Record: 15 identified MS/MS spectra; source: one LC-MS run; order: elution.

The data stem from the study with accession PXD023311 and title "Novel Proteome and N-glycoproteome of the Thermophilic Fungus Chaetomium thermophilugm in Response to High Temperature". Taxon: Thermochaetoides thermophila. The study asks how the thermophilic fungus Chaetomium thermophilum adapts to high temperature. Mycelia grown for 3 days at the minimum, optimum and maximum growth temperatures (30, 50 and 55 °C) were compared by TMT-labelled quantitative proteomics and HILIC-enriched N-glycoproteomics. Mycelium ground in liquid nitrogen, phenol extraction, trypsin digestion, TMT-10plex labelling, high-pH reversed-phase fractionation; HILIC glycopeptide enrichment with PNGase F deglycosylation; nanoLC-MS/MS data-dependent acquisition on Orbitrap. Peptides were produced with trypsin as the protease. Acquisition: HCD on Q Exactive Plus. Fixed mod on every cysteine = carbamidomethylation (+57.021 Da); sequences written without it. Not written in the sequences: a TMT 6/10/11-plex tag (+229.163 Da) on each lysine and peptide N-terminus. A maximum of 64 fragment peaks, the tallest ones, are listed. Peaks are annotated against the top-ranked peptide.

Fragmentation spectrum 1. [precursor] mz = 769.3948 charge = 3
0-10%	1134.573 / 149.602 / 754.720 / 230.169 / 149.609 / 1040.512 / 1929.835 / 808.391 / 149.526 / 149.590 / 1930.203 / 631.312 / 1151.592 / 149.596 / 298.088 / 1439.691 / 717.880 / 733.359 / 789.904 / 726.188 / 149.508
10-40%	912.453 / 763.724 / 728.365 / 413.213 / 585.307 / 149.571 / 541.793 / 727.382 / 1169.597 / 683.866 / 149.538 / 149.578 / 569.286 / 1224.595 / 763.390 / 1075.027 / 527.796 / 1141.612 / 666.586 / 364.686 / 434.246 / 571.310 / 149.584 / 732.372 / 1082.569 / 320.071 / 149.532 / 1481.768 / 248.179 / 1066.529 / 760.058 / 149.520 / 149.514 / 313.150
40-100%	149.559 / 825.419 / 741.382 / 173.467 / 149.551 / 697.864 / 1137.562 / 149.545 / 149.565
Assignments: 631.312 (y_6), 728.365 (y_7 +P), 364.686 (y_7++), 825.419 (y_8 +P), 413.213 (y_8++), 912.453 (y_9 +S), 1040.512 (y_10 +Q), 1137.562 (y_11 +P), 569.286 (y_11++), 1224.595 (y_12 +S), 1439.691 (y_14 +SQ), 434.246 (b_6++), 1082.569 (b_8 +SQ), 541.793 (b_8++), 1169.597 (b_9 +S), 585.307 (b_9++), 697.864 (b_11++ +PQ), 1481.768 (b_12 +S), 741.382 (b_12++), 789.904 (b_13++ +P), 1066.529 (b_19++), 808.391 (y_8-NH3), 1151.592 (b_9-H2O), 732.372 (b_12-H2O++), 1141.612 (a_9), 763.390 (precursor-H2O+++), 763.724 (precursor-NH3+++), 313.150 (int. QSP), 230.169 (cleaved tag)
Best hit: RTPGPESQSPQSPPSGPTNR
Conf.: 0.90
Alternatives: none found
Precursor mass error: +0.5 ppm; Protein: PH domain-containing protein (CTHT_0009680, G0S0E0); Species: Chaetomium thermophilum; Order not shown by the fragments: R1-E6, S7-Q8, S15-N19

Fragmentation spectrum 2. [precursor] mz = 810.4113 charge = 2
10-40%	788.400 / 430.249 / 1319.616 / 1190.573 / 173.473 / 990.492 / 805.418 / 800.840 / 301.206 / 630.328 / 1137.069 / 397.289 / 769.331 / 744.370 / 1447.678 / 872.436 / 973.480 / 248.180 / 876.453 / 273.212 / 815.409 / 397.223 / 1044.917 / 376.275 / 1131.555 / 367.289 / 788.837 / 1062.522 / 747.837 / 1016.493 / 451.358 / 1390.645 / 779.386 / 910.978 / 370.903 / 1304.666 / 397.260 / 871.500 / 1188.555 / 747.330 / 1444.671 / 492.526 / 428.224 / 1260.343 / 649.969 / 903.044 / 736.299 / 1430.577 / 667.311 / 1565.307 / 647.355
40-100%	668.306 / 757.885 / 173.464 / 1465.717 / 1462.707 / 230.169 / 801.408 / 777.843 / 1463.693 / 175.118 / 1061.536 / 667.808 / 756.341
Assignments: 175.118 (y_1 +R), 805.418 (y_9), 876.453 (y_10 +A), 990.492 (y_11 +N), 1061.536 (y_12 +A), 1190.573 (y_13 +E), 1319.616 (y_14 +E), 301.206 (b_1 +A), 430.249 (b_2 +E), 630.328 (b_4 +EA), 744.370 (b_5 +N), 815.409 (b_6 +A), 872.436 (b_7 +G), 973.480 (b_8 +T), 1131.555 (b_10 +SA), 1188.555 (b_11 +G), 273.212 (a_1), 801.408 (precursor-H2O++), 230.169 (cleaved tag)
Best hit: AEEANAGTSAGSGIR
Conf.: 0.99
Alternatives: none found
Precursor mass error: -2.0 ppm; Protein: Uncharacterized protein (CTHT_0053710, G0SBI6); Species: Chaetomium thermophilum; Order not shown by the fragments: S9-A10, S12-I14

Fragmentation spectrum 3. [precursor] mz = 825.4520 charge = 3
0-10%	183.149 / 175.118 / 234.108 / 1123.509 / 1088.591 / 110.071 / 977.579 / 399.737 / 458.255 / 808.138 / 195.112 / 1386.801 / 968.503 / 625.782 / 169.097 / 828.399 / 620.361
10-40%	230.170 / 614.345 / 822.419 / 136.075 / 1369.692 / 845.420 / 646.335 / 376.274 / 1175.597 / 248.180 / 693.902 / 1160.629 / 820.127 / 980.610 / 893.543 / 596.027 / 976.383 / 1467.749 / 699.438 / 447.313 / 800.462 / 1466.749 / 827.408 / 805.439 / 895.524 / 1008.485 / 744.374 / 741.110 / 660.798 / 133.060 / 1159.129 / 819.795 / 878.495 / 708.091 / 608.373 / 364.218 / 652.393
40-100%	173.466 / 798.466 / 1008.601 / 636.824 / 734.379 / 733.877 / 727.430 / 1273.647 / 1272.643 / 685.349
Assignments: 175.118 (y_1 +R), 822.419 (y_9), 1175.597 (y_13), 1272.643 (y_14 +P), 636.824 (y_14++), 1369.692 (y_15 +P), 685.349 (y_15++), 1466.749 (y_16 +P), 733.877 (y_16++), 458.255 (b_2 +NN), 614.345 (b_4 +VG), 727.430 (b_5 +I), 798.466 (b_6 +A), 895.524 (b_7 +P), 1008.601 (b_8 +L), 878.495 (b_7-NH3), 699.438 (a_5), 980.610 (a_8), 169.097 (int. AP), 195.112 (int. PP), 230.170 (cleaved tag), 734.379 (y_16++ M+1), 1273.647 (y_14 M+1), 1467.749 (y_16 M+1)
Best hit: NNVGIAPLPPPPANAPGGPGPQGR
Conf.: 0.90
Alternatives: none found
Precursor mass error: -2.1 ppm; Protein: General negative regulator of transcription subunit (CTHT_0046170, G0S9K1); Species: Chaetomium thermophilum; Order not shown by the fragments: N1-N2, V3-G4, P12-A15, P16-G23

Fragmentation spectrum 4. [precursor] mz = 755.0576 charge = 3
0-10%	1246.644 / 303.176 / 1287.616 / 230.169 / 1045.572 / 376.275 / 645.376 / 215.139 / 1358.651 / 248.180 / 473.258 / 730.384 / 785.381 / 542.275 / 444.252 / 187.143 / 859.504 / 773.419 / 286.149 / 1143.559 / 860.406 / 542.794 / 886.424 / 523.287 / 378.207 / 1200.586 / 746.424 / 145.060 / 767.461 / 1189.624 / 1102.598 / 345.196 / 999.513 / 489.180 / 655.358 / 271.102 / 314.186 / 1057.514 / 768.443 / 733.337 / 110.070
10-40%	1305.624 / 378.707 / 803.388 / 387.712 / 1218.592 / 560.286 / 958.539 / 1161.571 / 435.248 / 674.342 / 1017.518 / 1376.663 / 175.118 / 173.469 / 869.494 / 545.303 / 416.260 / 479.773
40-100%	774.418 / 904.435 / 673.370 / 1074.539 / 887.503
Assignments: 175.118 (y_1 +R), 303.176 (y_2 +Q), 416.260 (y_3 +I), 545.303 (y_4 +E), 674.342 (y_5 +E), 803.388 (y_6 +E), 904.435 (y_7 +T), 1017.518 (y_8 +L), 1074.539 (y_9 +G), 1161.571 (y_10 +S), 1218.592 (y_11 +G), 1305.624 (y_12 +S), 1376.663 (y_13 +A), 345.196 (b_1 +D), 473.258 (b_2 +Q), 560.286 (b_3 +S), 673.370 (b_4 +I), 774.418 (b_5 +T), 887.503 (b_6 +I), 958.539 (b_7 +A), 1045.572 (b_8 +S), 1102.598 (b_9 +G), 1189.624 (b_10 +S), 1246.644 (b_11 +G), 286.149 (y_2-NH3), 785.381 (y_6-H2O), 886.424 (y_7-H2O), 999.513 (y_8-H2O), 1057.514 (y_9-NH3), 1143.559 (y_10-H2O), 1200.586 (y_11-H2O), 1287.616 (y_12-H2O), 1358.651 (y_13-H2O), 542.275 (b_3-H2O), 655.358 (b_4-H2O), 869.494 (b_6-H2O), 645.376 (a_4), 746.424 (a_5), 859.504 (a_6), 145.060 (int. SG), 187.143 (int. IT-CO), 215.139 (int. IT), 489.180 (int. TEEE), 230.169 (cleaved tag)
Best hit: DQSITIASGSGLTEEEIQR
Conf.: 0.99
Alternatives: none found
Precursor mass error: -1.4 ppm; Protein: Iron-sulfur cluster biogenesis chaperone, mitochondrial (CTHT_0033740, G0S5V3); Species: Chaetomium thermophilum; Order not shown by the fragments: none

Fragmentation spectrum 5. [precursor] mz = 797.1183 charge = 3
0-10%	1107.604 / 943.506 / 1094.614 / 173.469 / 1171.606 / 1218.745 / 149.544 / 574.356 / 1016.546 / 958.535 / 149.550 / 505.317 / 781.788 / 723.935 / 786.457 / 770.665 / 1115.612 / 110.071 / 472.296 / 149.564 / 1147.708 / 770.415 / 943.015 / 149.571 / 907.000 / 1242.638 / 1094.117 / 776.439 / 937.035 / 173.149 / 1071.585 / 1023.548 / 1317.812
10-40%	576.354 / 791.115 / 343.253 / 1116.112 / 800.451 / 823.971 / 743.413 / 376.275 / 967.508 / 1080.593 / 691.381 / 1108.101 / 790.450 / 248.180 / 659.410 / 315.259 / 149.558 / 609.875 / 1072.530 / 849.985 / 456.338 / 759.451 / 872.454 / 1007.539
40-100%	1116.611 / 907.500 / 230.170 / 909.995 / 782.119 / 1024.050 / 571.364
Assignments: 376.275 (y_1 +K), 505.317 (y_2 +E), 576.354 (y_3 +A), 691.381 (y_4 +D), 790.450 (y_5 +V), 1147.708 (y_6 +K), 574.356 (y_6++), 1218.745 (y_7 +A), 609.875 (y_7++), 1317.812 (y_8 +V), 659.410 (y_8++), 723.935 (y_9++ +E), 759.451 (y_10++ +A), 823.971 (y_11++ +E), 909.995 (y_13++ +GD), 967.508 (y_14++ +D), 1024.050 (y_15++ +I), 343.253 (b_1 +I), 456.338 (b_2 +I), 571.364 (b_3 +D), 743.413 (b_5 +GD), 872.454 (b_6 +E), 1072.530 (b_8 +AE), 1171.606 (b_9 +V), 1242.638 (b_10 +A), 800.451 (b_11++ +K), 849.985 (b_12++ +V), 907.500 (b_13++ +D), 943.015 (b_14++ +A), 1007.539 (b_15++ +E), 315.259 (a_1), 791.115 (precursor-H2O+++), 230.170 (cleaved tag)
Best hit: IIDGDEAEVAKVDAEK
Conf.: 0.99
Alternatives: none found
Precursor mass error: -1.1 ppm; Protein: Major facilitator superfamily (MFS) profile domain-containing protein (CTHT_0057310, G0SCI1); Species: Chaetomium thermophilum; Order not shown by the fragments: G4-D5

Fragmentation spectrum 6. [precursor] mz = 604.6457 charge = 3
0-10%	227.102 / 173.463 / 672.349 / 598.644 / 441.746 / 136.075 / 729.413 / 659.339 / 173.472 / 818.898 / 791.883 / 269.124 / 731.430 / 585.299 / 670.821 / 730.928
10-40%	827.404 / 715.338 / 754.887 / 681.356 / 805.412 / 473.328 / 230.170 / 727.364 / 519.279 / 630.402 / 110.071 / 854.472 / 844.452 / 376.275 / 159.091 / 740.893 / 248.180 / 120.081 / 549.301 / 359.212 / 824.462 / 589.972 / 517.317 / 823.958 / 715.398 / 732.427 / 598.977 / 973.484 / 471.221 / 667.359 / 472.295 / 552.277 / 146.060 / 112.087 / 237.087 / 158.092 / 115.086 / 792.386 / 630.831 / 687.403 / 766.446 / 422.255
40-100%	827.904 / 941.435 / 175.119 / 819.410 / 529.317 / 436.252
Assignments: 175.119 (y_1 +R), 552.277 (y_4 +TFE), 715.338 (y_5 +Y), 941.435 (y_7 +PE), 471.221 (y_7++), 670.821 (y_10++ +GWR), 727.364 (y_11++ +L), 359.212 (b_1 +E), 472.295 (b_2 +L), 529.317 (b_3 +G), 715.398 (b_4 +W), 436.252 (b_5++ +R), 549.301 (b_7++ +PE), 630.831 (b_8++ +Y), 681.356 (b_9++ +T), 754.887 (b_10++ +F), 819.410 (b_11++ +E), 158.092 (y_1-NH3), 854.472 (b_5-NH3), 672.349 (b_9-H2O++), 687.403 (a_4), 598.644 (precursor-H2O+++), 598.977 (precursor-NH3+++), 227.102 (int. PE), 112.087 (imm. R-NH3), 120.081 (imm. F), 136.075 (imm. Y), 159.091 (imm. W), 230.170 (cleaved tag)
Best hit: ELGWRPEYTFER
Conf.: 0.99
Alternatives: none found
Precursor mass error: -2.9 ppm; Protein: NAD-dependent epimerase/dehydratase domain-containing protein (CTHT_0003780, G0RZQ3); Species: Chaetomium thermophilum; Order not shown by the fragments: P6-E7

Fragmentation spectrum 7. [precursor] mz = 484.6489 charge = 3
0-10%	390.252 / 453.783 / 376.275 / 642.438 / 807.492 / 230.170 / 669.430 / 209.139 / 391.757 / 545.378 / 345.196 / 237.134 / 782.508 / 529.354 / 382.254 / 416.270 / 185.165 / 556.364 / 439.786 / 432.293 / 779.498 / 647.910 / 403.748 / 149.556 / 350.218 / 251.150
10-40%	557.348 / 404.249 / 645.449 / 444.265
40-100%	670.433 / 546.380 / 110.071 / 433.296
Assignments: 376.275 (y_1 +K), 433.296 (y_2 +G), 546.380 (y_3 +I), 645.449 (y_4 +V), 782.508 (y_5 +H), 391.757 (y_5++), 345.196 (b_1 +D), 444.265 (b_2 +V), 557.348 (b_3 +I), 670.433 (b_4 +L), 807.492 (b_5 +H), 404.249 (b_5++), 453.783 (b_6++ +V), 439.786 (y_6-NH3++), 416.270 (a_2), 529.354 (a_3), 642.438 (a_4), 779.498 (a_5), 209.139 (int. HV-CO), 237.134 (int. HV), 251.150 (int. LH), 350.218 (int. LHV), 110.071 (imm. H), 230.170 (cleaved tag)
Best hit: DVILHVIGK
Conf.: 0.99
Alternatives: none found
Precursor mass error: -2.0 ppm; Protein: 3-isopropylmalate dehydratase (CTHT_0030240, G0S3Q4); Species: Chaetomium thermophilum; Order not shown by the fragments: none

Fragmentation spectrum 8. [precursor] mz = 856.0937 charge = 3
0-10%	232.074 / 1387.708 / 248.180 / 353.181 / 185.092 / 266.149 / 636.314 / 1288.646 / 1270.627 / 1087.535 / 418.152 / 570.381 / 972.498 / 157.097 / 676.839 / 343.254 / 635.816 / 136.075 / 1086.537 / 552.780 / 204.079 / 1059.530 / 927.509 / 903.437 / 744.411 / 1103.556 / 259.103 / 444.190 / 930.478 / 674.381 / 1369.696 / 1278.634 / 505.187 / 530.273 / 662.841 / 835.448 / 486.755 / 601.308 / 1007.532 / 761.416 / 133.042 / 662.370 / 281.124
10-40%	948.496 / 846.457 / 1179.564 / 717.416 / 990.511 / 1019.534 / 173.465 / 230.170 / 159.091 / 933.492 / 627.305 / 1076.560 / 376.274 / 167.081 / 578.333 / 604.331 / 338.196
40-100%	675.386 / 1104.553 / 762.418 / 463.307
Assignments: 376.274 (y_1 +K), 463.307 (y_2 +S), 578.333 (y_3 +D), 675.386 (y_4 +P), 338.196 (y_4++), 762.418 (y_5 +S), 948.496 (y_6 +W), 1019.534 (y_7 +A), 1179.564 (y_8 +C), 1278.634 (y_9 +V), 343.254 (b_1 +I), 604.331 (b_3 +CT), 717.416 (b_4 +I), 846.457 (b_5 +E), 933.492 (b_6 +S), 990.511 (b_7 +G), 1104.553 (b_8 +N), 1288.646 (b_10 +PS), 1387.708 (b_11 +V), 744.411 (y_5-H2O), 930.478 (y_6-H2O), 972.498 (b_7-H2O), 1086.537 (b_8-H2O), 1087.535 (b_8-NH3), 1270.627 (b_10-H2O), 1369.696 (b_11-H2O), 1076.560 (a_8), 157.097 (int. PS-CO), 167.081 (int. PS-H2O), 185.092 (int. PS), 204.079 (int. CA-CO), 232.074 (int. CA), 259.103 (int. SGN), 418.152 (int. CAW), 444.190 (int. PSVC), 505.187 (int. CAWS), 133.042 (imm. C(cam)), 159.091 (imm. W), 230.170 (cleaved tag)
Best hit: ICTIESGNPSVCAWSPDSK
Conf.: 0.99
Alternatives: none found
Precursor mass error: -0.6 ppm; Protein: Eukaryotic translation initiation factor 2A (CTHT_0017410, G0S2J1); Species: Chaetomium thermophilum; Order not shown by the fragments: C2-T3, P9-S10

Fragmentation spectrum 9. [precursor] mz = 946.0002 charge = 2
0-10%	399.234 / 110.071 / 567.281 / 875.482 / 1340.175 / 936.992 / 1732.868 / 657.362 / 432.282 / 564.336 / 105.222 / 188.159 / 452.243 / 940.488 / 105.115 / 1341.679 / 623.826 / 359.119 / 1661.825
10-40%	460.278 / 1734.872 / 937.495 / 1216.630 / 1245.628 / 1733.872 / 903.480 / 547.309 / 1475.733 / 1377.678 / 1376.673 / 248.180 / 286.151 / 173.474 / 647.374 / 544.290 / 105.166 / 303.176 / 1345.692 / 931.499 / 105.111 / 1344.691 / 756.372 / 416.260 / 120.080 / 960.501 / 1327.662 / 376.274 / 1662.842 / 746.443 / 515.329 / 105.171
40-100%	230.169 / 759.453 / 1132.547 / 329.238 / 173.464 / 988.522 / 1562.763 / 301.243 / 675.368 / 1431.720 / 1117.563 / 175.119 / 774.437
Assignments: 175.119 (y_1 +R), 303.176 (y_2 +Q), 416.260 (y_3 +I), 515.329 (y_4 +V), 759.453 (y_6 +LM), 931.499 (y_8 +GD), 988.522 (y_9 +G), 1117.563 (y_10 +E), 1216.630 (y_11 +V), 1344.691 (y_12 +Q), 1431.720 (y_13 +S), 1562.763 (y_14 +M), 329.238 (b_1 +V), 460.278 (b_2 +M), 547.309 (b_3 +S), 675.368 (b_4 +Q), 774.437 (b_5 +V), 903.480 (b_6 +E), 960.501 (b_7 +G), 1132.547 (b_9 +GD), 1245.628 (b_10 +L), 1376.673 (b_11 +M), 1475.733 (b_12 +V), 286.151 (y_2-NH3), 399.234 (y_3-NH3), 1327.662 (y_12-NH3), 657.362 (b_4-H2O), 301.243 (a_1), 432.282 (a_2), 647.374 (a_4), 746.443 (a_5), 875.482 (a_6), 936.992 (precursor-H2O++), 937.495 (precursor-NH3++), 359.119 (int. EGGD), 230.169 (cleaved tag), 1345.692 (y_12 M+1), 1377.678 (b_11 M+1)
Best hit: VMSQVEGGDLMVIQR
Conf.: 0.99
Alternatives: none found
Precursor mass error: -2.5 ppm; Protein: Maintenance of telomere capping protein 1 (CTHT_0074470, G0SI47); Species: Chaetomium thermophilum; Order not shown by the fragments: G8-D9

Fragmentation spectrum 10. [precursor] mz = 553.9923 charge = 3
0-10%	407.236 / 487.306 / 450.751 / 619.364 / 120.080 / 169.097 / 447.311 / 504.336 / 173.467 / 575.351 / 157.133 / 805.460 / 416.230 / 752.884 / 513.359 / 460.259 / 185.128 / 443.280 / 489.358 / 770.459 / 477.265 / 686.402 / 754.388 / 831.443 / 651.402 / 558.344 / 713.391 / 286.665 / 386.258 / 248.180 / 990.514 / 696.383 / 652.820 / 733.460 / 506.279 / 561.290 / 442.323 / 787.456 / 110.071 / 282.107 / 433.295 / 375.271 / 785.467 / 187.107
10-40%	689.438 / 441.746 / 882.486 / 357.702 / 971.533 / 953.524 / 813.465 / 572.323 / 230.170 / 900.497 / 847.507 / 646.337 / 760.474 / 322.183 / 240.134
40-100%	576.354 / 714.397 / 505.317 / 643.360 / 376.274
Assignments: 376.274 (y_1 +K), 505.317 (y_2 +E), 576.354 (y_3 +A), 689.438 (y_4 +I), 760.474 (y_5 +A), 847.507 (y_6 +S), 443.280 (b_2 +NV), 572.323 (b_3 +E), 643.360 (b_4 +A), 714.397 (b_5 +A), 813.465 (b_6 +V), 900.497 (b_7 +S), 971.533 (b_8 +A), 487.306 (y_2-H2O), 558.344 (y_3-H2O), 696.383 (b_5-H2O), 882.486 (b_7-H2O), 953.524 (b_8-H2O), 686.402 (a_5), 785.467 (a_6), 157.133 (int. AI-CO), 169.097 (int. VS-H2O), 185.128 (int. AI), 187.107 (int. VS), 230.170 (cleaved tag)
Best hit: NVEAAVSAIAEK
Conf.: 0.99
Alternatives: none found
Precursor mass error: -3.5 ppm; Protein: Uncharacterized protein (CTHT_0035070, G0S6P0); Species: Chaetomium thermophilum; Order not shown by the fragments: N1-V2

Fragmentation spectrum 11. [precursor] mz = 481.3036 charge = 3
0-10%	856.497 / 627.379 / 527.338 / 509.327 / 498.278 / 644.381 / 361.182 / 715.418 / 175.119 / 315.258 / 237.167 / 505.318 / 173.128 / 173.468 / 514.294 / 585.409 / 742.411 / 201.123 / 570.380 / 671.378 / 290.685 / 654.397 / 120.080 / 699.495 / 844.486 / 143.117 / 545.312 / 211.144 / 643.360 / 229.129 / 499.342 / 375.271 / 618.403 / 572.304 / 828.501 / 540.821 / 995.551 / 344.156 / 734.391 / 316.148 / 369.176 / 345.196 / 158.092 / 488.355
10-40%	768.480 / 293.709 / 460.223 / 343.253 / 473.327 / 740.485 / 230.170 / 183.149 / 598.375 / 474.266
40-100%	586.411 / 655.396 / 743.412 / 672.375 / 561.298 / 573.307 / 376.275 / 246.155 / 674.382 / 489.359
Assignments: 376.275 (y_1 +K), 489.359 (y_2 +L), 586.411 (y_3 +P), 293.709 (y_3++), 699.495 (y_4 +L), 345.196 (b_1 +D), 460.223 (b_2 +D), 573.307 (b_3 +L), 672.375 (b_4 +V), 743.412 (b_5 +A), 856.497 (b_6 +L), 545.312 (a_3), 644.381 (a_4), 715.418 (a_5), 828.501 (a_6), 183.149 (int. LP-CO), 211.144 (int. LP), 230.170 (cleaved tag)
Best hit: DDLVALPLK
Conf.: 0.99
Alternatives: none found
Precursor mass error: -4.7 ppm; Protein: 60S ribosomal export protein NMD3 (NMD3, G0S488); Species: Chaetomium thermophilum; Order not shown by the fragments: none

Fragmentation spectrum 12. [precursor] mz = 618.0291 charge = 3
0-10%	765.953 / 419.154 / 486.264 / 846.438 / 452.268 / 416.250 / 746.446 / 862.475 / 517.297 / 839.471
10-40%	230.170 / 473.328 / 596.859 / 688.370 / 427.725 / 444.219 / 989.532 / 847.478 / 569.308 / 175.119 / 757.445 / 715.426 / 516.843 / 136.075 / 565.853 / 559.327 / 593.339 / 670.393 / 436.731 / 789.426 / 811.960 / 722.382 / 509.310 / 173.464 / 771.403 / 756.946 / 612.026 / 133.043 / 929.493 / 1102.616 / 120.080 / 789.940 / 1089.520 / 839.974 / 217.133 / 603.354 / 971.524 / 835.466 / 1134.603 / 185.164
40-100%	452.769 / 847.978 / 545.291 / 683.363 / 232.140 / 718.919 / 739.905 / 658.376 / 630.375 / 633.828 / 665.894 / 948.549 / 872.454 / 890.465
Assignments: 175.119 (y_1 +R), 593.339 (y_5), 722.382 (y_6 +E), 835.466 (y_7 +L), 948.549 (y_8 +L), 1134.603 (y_10 +AD), 452.769 (b_4++), 509.310 (b_5++ +L), 565.853 (b_6++ +L), 630.375 (b_7++ +E), 665.894 (b_8++ +A), 715.426 (b_9++ +V), 765.953 (b_10++ +T), 756.946 (b_10-H2O++), 612.026 (precursor-H2O+++), 120.080 (imm. F), 230.170 (cleaved tag), 757.445 (b_10-H2O++ M+1)
Best hit: MKADLLEAVTFR
Conf.: 0.99
Alternatives: none found
Precursor mass error: -2.1 ppm; Protein: Phosphoacetylglucosamine mutase (CTHT_0052760, G0SDR9); Species: Chaetomium thermophilum; Order not shown by the fragments: M1-K2, A3-D4

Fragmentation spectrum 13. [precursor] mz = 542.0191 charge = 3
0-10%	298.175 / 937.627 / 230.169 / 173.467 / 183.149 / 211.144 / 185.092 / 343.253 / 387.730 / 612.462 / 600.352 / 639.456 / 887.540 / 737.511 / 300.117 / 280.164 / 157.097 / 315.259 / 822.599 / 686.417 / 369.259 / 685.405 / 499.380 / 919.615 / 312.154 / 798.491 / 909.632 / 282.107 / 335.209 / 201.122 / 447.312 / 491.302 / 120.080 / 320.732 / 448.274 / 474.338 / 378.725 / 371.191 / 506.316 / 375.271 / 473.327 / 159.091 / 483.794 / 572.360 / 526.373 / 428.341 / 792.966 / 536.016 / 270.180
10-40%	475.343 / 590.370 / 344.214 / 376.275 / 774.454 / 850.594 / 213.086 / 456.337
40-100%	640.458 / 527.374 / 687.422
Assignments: 376.275 (y_1 +K), 475.343 (y_2 +V), 590.370 (y_3 +D), 687.422 (y_4 +P), 344.214 (y_4++), 774.454 (y_5 +S), 387.730 (y_5++), 887.540 (y_6 +L), 343.253 (b_1 +I), 456.337 (b_2 +L), 527.374 (b_3 +A), 640.458 (b_4 +L), 737.511 (b_5 +P), 850.594 (b_6 +L), 937.627 (b_7 +S), 572.360 (y_3-H2O), 335.209 (y_4-H2O++), 378.725 (y_5-H2O++), 483.794 (y_7-H2O++), 919.615 (b_7-H2O), 315.259 (a_1), 428.341 (a_2), 499.380 (a_3), 612.462 (a_4), 822.599 (a_6), 909.632 (a_7), 536.016 (precursor-H2O+++), 157.097 (int. SP-CO), 183.149 (int. LP-CO), 185.092 (int. SP), 201.122 (int. LS), 211.144 (int. LP), 213.086 (int. PD), 280.164 (int. PLS-H2O), 282.107 (int. SPD-H2O), 298.175 (int. PLS), 300.117 (int. SPD), 312.154 (int. PDV), 230.169 (cleaved tag)
Best hit: ILALPLSPDVK
Conf.: 0.99
Alternatives: none found
Precursor mass error: -1.4 ppm; Protein: Exocyst complex component SEC15 (CTHT_0022530, G0S4E5); Species: Chaetomium thermophilum; Order not shown by the fragments: none

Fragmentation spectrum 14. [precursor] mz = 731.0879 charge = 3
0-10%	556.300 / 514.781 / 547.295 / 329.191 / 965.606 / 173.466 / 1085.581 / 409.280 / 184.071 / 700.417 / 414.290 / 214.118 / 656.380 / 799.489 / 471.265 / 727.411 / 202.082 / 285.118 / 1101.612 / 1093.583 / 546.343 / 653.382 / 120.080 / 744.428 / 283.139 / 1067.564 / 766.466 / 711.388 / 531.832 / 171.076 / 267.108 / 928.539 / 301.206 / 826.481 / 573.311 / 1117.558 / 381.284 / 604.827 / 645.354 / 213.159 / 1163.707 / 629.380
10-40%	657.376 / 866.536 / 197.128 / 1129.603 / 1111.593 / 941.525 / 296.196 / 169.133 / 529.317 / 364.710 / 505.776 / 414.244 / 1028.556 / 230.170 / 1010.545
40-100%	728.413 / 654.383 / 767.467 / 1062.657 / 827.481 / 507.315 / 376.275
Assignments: 376.275 (y_1 +K), 507.315 (y_2 +M), 654.383 (y_3 +F), 767.467 (y_4 +L), 866.536 (y_5 +V), 965.606 (y_6 +V), 1062.657 (y_7 +P), 531.832 (y_7++), 1163.707 (y_8 +T), 301.206 (b_1 +A), 414.290 (b_2 +I), 529.317 (b_3 +D), 657.376 (b_4 +Q), 728.413 (b_5 +A), 827.481 (b_6 +V), 941.525 (b_7 +N), 1028.556 (b_8 +S), 1129.603 (b_9 +T), 711.388 (b_5-NH3), 1010.545 (b_8-H2O), 1111.593 (b_9-H2O), 629.380 (a_4), 700.417 (a_5), 799.489 (a_6), 1101.612 (a_9), 169.133 (int. PV-CO), 184.071 (int. NS-H2O), 197.128 (int. PV), 202.082 (int. NS), 213.159 (int. VL), 214.118 (int. VN), 296.196 (int. PVV), 409.280 (int. PVVL), 120.080 (imm. F), 230.170 (cleaved tag)
Best hit: AIDQAVNSTPVVLFMK
Conf.: 0.99
Alternatives: none found
Precursor mass error: -3.2 ppm; Protein: Monothiol glutaredoxin-5, mitochondrial (CTHT_0061790, G0SFE8); Species: Chaetomium thermophilum; Order not shown by the fragments: none

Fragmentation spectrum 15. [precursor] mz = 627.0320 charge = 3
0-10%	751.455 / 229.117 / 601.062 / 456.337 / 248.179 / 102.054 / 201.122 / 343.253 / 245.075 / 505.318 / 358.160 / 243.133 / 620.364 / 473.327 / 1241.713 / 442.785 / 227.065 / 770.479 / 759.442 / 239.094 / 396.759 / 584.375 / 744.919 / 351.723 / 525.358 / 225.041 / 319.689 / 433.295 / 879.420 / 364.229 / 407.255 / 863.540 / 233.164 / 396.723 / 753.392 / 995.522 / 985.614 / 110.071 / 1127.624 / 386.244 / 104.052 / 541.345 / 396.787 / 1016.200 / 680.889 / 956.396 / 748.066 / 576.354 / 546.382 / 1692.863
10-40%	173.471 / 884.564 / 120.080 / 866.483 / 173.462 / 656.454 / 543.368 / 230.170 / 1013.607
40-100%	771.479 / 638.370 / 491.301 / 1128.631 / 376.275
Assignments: 376.275 (y_1 +K), 491.301 (y_2 +D), 638.370 (y_3 +F), 319.689 (y_3++), 751.455 (y_4 +L), 866.483 (y_5 +D), 995.522 (y_6 +E), 343.253 (b_1 +L), 456.337 (b_2 +L), 543.368 (b_3 +S), 656.454 (b_4 +L), 771.479 (b_5 +D), 884.564 (b_6 +L), 1013.607 (b_7 +E), 1128.631 (b_8 +D), 1241.713 (b_9 +L), 620.364 (y_3-H2O), 525.358 (b_3-H2O), 985.614 (a_7), 201.122 (int. LS), 227.065 (int. ED-H2O), 229.117 (int. LD), 243.133 (int. LE), 245.075 (int. ED), 358.160 (int. DLE), 102.054 (imm. E), 120.080 (imm. F), 230.170 (cleaved tag)
Best hit: LLSLDLEDLFDK
Conf.: 0.99
Alternatives: none found
Precursor mass error: -0.7 ppm; Protein: Acetyltransferase-like protein (CTHT_0064420, G0SEN9); Species: Chaetomium thermophilum; Order not shown by the fragments: none